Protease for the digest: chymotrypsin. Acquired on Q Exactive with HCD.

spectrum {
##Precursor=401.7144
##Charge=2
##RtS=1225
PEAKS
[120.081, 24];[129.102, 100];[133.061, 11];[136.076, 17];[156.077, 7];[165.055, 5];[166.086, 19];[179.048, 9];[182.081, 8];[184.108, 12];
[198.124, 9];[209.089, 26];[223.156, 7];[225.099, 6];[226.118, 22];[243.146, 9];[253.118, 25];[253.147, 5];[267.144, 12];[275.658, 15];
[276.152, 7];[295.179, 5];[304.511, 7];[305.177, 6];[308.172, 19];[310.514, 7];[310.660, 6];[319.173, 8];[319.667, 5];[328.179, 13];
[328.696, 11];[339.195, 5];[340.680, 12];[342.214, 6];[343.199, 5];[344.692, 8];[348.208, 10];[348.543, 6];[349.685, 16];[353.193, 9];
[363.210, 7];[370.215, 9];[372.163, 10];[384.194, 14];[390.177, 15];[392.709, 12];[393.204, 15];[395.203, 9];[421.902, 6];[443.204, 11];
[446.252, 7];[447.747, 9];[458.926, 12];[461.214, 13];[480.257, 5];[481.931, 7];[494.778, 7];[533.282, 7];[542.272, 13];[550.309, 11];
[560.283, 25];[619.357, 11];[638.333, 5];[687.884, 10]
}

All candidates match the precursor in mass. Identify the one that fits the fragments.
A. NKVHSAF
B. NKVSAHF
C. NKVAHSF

Answer: C

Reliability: 99%
Annotation:
253.118	y2
560.283	y5
120.081	imm(F)
226.118	b2-NH3
308.172	VAH internal
166.086	y1
275.658	b5(2+)
390.177	y3
393.204	parent-NH3(2+)
461.214	y4
542.272	y5-H2O
392.709	parent-H2O(2+)
267.144	b5-NH3(2+)
443.204	y4-H2O
550.309	b5
372.163	y3-H2O
243.146	b2
198.124	b4-H2O(2+)
395.203	VAHS internal
344.692	y6(2+)
319.173	b6(2+)
533.282	b5-NH3
342.214	b3
310.660	b6-NH3(2+)